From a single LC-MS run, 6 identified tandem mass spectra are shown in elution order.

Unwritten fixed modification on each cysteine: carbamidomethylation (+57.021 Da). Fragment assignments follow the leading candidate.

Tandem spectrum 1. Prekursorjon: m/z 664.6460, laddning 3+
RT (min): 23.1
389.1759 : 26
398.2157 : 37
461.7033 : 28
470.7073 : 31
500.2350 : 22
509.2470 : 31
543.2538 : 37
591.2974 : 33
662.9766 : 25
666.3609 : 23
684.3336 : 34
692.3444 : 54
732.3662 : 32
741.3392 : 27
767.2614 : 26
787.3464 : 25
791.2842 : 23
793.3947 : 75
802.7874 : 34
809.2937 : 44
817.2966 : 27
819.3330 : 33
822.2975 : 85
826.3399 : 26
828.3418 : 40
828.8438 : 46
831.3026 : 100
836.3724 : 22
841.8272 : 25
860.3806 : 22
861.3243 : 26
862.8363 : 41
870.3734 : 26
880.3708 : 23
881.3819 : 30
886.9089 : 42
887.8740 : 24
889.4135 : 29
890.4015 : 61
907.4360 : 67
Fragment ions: y5 (591.2974) | y6 (692.3444) | y7 (793.3947) | y8 (907.4360) | b3 (398.2157) | b9 2+ (543.2538) | y8-NH3 (890.4015) | b4-H2O (509.2470) | b8-NH3 2+ (470.7073)
Likeliest peptide: FLHETSQNQNTTTDLDK [90%]
Molecular formula: C83H130N24O33 | Theoretical neutral mass: 1990.9232 Da | Matched intensity: 29% | Cleavages seen: 5 of 16 | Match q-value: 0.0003

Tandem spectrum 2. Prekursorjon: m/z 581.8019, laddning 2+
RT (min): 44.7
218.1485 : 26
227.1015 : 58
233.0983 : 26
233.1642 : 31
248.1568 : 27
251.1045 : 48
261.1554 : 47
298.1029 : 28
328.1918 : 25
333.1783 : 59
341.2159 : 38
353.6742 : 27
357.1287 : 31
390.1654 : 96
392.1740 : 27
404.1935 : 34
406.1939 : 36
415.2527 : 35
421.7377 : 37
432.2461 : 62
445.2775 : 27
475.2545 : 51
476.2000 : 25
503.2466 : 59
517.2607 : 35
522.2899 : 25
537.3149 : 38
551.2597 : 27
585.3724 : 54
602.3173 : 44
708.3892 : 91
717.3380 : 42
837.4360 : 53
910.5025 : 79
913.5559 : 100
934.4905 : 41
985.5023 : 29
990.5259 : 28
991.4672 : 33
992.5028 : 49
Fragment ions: y2 (218.1485) | y3 (333.1783) | y4 (432.2461) | y6 (708.3892) | y7 (837.4360) | y8 (934.4905)
Likeliest peptide: DIPEYLVDAK [99%]
Molecular formula: C53H83N11O18 | Theoretical neutral mass: 1161.5918 Da | Matched intensity: 19% | Cleavages seen: 6 of 9 | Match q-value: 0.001

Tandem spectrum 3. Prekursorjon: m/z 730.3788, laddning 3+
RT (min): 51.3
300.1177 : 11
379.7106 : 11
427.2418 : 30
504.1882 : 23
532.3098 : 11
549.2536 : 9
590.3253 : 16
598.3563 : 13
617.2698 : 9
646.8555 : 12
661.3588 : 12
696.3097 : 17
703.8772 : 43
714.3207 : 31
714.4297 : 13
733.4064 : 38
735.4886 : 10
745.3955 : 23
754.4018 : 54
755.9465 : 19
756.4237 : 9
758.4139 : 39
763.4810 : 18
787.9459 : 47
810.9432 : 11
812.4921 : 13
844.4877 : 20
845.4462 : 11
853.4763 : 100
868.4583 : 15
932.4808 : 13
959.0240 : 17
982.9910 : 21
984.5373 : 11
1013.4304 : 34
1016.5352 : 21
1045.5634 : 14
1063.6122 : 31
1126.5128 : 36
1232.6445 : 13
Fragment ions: y6 (598.3563) | y8 (756.4237) | y9 (853.4763) | y9 2+ (427.2418) | y11 (1063.6122) | y11 2+ (532.3098) | b7 (714.3207) | b10 (1013.4304) | b11 (1126.5128) | b7-H2O (696.3097) | int(PSD) (300.1177)
Likeliest peptide: DFHGGSIPSDLPLPSAPGVTPK [90%]
Molecular formula: C99H153N25O31 | Theoretical neutral mass: 2188.1164 Da | Matched intensity: 36% | Cleavages seen: 6 of 21 | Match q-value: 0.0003

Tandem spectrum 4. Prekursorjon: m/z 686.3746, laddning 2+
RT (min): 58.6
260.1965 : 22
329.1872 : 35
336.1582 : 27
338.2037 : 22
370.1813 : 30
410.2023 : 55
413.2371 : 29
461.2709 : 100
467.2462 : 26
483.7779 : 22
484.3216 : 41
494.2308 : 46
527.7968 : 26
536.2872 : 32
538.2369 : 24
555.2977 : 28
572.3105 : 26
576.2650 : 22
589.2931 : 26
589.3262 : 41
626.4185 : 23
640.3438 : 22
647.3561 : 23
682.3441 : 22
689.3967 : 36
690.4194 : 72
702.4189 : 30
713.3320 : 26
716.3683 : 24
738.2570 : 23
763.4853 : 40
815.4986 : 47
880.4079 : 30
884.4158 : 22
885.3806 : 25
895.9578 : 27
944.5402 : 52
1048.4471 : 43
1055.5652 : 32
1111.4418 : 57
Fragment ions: y4 (461.2709) | y5 (589.3262) | y6 (702.4189) | y7 (815.4986) | y8 (944.5402) | y9-NH3 (1055.5652) | y9-H2O 2+ (527.7968) | b4-H2O (410.2023)
Likeliest peptide: EGIQELIQNLSK [90%]
Molecular formula: C59H102N16O21 | Theoretical neutral mass: 1370.7405 Da | Matched intensity: 28% | Cleavages seen: 5 of 11 | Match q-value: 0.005

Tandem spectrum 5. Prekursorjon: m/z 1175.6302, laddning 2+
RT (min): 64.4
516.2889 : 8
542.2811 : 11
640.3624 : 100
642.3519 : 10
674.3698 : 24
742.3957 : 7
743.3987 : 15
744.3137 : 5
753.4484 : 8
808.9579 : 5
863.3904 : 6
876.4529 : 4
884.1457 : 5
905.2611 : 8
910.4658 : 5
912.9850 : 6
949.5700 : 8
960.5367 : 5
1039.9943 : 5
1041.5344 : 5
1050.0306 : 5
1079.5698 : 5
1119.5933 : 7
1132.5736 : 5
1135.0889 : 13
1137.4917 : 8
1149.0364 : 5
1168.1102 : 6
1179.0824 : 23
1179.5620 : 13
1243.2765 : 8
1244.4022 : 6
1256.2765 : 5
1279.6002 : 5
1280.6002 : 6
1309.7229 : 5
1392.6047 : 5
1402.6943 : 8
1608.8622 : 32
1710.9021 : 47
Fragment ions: y6 (640.3624) | y7 (753.4484) | y9 (949.5700) | y13 (1309.7229) | y16 (1608.8622) | b5 (542.2811) | b7 (742.3957) | b10 (1041.5344) | b17 (1710.9021)
Likeliest peptide: DVDVIVTPTTGMTAPVIPPDALK [90%]
Molecular formula: C105H176N24O34S | Theoretical neutral mass: 2349.2501 Da | Matched intensity: 48% | Cleavages seen: 6 of 22 | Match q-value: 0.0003

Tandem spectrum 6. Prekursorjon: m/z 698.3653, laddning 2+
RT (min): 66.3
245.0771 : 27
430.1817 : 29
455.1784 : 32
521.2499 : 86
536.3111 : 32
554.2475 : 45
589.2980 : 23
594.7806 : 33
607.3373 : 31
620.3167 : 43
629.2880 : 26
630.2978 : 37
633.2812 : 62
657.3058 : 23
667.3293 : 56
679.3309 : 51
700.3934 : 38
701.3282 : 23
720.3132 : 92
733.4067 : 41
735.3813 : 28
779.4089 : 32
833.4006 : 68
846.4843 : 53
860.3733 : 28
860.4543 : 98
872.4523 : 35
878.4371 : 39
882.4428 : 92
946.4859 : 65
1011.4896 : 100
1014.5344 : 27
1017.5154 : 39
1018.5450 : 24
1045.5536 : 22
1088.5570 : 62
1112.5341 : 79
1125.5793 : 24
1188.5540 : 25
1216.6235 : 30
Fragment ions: y6 (735.3813) | y7 (882.4428) | y8 (1011.4896) | y9 (1112.5341) | y5-NH3 (589.2980)
Likeliest peptide: GILTEFENAVFR [90%]
Molecular formula: C64H98N16O19 | Theoretical neutral mass: 1394.7194 Da | Matched intensity: 18% | Cleavages seen: 4 of 11 | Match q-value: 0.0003

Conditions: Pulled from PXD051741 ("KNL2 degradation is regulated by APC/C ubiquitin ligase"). The sample analysed here came from Arabidopsis thaliana. Recorded for this sample: extract: IgG bead affinity purification, in-gel tryptic digest. Protein digestion was performed with trypsin. Instrument: maXis.